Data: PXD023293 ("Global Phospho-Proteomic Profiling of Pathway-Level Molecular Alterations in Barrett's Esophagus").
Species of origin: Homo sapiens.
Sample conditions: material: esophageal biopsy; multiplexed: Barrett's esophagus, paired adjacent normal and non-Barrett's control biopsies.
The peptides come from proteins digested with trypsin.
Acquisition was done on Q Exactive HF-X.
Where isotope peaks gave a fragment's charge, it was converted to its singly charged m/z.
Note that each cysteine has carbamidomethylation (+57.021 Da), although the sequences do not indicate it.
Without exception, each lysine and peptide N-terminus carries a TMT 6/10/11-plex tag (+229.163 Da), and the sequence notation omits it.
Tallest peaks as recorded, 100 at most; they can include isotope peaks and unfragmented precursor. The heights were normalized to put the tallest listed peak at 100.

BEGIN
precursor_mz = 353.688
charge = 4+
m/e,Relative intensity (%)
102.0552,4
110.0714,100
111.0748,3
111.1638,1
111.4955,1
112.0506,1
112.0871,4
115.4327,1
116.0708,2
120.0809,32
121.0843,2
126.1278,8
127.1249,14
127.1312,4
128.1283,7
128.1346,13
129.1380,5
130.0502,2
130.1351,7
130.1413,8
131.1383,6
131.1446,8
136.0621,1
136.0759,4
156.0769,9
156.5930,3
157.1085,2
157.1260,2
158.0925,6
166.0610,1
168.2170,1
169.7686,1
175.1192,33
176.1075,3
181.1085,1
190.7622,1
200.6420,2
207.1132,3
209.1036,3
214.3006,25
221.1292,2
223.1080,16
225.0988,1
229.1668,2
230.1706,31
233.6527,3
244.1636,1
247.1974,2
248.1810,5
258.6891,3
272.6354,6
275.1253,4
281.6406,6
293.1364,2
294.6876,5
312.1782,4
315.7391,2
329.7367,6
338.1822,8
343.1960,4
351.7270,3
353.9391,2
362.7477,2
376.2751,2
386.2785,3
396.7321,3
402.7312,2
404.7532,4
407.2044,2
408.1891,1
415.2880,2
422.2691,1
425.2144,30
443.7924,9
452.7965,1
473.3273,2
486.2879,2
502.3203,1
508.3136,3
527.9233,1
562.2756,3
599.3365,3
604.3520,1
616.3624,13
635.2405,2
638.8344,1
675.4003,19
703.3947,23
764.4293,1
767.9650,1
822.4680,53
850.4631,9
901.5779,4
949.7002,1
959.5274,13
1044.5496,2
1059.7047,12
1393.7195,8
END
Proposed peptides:
1) RTESFHSYR (0.99)
PTMs: only the fixed ones; Elemental formula: C59[13C]4H95N18[15N]O18; Theoretical neutral mass: 1410.7207 Da; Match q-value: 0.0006; Protein match: BTB/POZ domain-containing protein KCTD3 (KCTD3, Q9Y597); Residues: 661-669; Taxon: Homo sapiens; Neutral mass: 1410.723 Da
Explained peaks: imm(E) (102.0552), imm(H) (110.0714), imm(H)+i (111.0748), imm(R-17) (112.0871), imm(F) (120.0809), imm(F)+i (121.0843), tag reporter (126.1278), tag reporter (127.1249), tag reporter (127.1312), tag reporter (128.1283), tag reporter (128.1346), tag reporter (129.1380), tag reporter (130.1351), tag reporter (130.1413), tag reporter (131.1383), tag reporter (131.1446), imm(Y) (136.0759), y1-18 (157.1085), y1-17 (158.0925), y1 (175.1192), int(HS) (225.0988), cleaved tag (230.1706), b2^2 (244.1636), y4-18^2 (272.6354), y4^2 (281.6406), y2 (338.1822), b4-18^2 (343.1960), y3-18 (407.2044), y3-17 (408.1891), y3 (425.2144), y4 (562.2756), b3-17 (599.3365), b3 (616.3624), a4 (675.4003), b4 (703.3947), a5 (822.4680), b5 (850.4631)